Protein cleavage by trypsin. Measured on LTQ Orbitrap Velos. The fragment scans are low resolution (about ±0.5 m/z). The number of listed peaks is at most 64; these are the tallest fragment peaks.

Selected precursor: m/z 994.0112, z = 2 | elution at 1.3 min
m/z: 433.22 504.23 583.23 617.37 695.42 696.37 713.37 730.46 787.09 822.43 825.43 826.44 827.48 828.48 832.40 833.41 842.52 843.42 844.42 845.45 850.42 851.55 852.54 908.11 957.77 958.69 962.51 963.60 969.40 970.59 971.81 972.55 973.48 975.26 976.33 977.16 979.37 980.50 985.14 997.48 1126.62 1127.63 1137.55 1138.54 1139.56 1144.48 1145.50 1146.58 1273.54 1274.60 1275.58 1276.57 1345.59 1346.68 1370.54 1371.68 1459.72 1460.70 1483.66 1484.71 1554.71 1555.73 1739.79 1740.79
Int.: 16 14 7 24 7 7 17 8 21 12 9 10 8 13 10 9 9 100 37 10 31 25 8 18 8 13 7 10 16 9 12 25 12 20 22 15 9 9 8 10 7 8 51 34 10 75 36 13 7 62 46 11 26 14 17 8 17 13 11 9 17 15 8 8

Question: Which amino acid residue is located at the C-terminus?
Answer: Lysine, symbol K.

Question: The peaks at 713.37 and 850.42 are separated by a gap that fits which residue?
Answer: Subtraction gives 137.05, which matches the residue mass of histidine (H) (137.06).

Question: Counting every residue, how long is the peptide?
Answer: Length: 18 residues.

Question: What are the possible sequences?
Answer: {"TALELNAHFFPELAGQTK": "confident"}

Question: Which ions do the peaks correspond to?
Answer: 433.22 y4+, 504.23 y5+, 617.37 y6+, 695.42 b7-H2O+, 696.37 b7-NH3+, 713.37 b7+, 730.46 y13++, 787.09 y14++, 822.43 a8+, 825.43 y8-H2O+, 826.44 y8-NH3+, 832.40 b8-H2O+, 842.52 y15-H2O++, 843.42 y8+, 844.42 y8+ iso1, 850.42 b8+, 908.11 y16++, 979.37 b9-H2O+, 980.50 b9-NH3+, 985.14 p-H2O++, 997.48 b9+, 1126.62 b10-H2O+, 1137.55 y10+, 1138.54 y10+ iso1, 1144.48 b10+, 1145.50 b10+ iso1, 1274.60 y11+, 1275.58 y11+ iso1, 1345.59 y12+, 1346.68 y12+ iso1, 1370.54 b12+, 1371.68 b12+ iso1, 1459.72 y13+, 1460.70 y13+ iso1, 1483.66 b13+, 1484.71 b13+ iso1, 1554.71 b14+, 1739.79 b16+, 1740.79 b16+ iso1

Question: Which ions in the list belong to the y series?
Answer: y4, y5, y6, y8, y10, y11, y12, y13, y14 and y16.